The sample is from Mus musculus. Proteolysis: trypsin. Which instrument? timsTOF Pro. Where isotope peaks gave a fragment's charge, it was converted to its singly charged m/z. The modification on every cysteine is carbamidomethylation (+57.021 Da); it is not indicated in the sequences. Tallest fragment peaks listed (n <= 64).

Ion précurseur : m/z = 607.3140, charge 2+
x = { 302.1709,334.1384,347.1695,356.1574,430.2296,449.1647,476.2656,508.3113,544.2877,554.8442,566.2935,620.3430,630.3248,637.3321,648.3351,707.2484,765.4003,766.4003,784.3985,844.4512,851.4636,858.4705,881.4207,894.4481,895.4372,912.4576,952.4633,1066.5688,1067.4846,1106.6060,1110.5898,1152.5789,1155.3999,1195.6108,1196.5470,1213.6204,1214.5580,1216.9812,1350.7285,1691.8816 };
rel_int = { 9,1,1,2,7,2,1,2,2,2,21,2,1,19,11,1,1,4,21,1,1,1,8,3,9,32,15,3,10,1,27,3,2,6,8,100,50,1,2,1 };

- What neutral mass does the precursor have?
  Take the m/z, subtract 1.00728, multiply what remains by 2, and you get 1212.613 Da.

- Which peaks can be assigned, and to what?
  356.1574 y3, 566.2935 y5, 637.3321 y6, 784.3985 y7, 912.4576 y8, 302.1709 b2, 430.2296 b3, 648.3351 b5, 858.4705 b7, 1066.5688 b9, 894.4481 y8-H2O, 895.4372 y8-NH3, 630.3248 b5-H2O, 620.3430 a5, 1213.6204 precursor, 347.1695 int(QFA)

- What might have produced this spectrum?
  TK(lac)QFAPIHAE (confidence 0.90)

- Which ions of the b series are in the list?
  b2, b3, b5, b7 and b9.